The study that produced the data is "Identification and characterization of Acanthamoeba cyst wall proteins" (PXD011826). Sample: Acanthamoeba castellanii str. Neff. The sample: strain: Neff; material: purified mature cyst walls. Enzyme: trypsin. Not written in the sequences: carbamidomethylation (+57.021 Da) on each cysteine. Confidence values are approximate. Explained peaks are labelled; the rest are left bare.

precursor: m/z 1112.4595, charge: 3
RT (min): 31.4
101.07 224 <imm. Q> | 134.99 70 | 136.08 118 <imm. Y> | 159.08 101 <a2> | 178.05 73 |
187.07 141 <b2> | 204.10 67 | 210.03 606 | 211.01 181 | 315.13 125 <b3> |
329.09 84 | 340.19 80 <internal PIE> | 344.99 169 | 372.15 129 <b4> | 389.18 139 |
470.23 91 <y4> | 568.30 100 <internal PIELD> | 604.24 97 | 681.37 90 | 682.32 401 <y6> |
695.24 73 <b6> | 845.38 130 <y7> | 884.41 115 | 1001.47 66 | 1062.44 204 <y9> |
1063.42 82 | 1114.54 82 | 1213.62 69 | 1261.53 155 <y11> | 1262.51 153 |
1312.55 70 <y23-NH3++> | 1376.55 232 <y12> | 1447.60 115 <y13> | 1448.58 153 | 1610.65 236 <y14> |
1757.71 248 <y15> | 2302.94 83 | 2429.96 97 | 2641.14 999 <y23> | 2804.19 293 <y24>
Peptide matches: {"DAQGCYPIELDCGVFYADAQGCYPDEHGK": "secure, 99%"}
Calculated monoisotopic mass: 3334.3642 Da
Precursor error: -2.2 ppm
Intensity explained: 63%
Cleavages seen: 14 of 28
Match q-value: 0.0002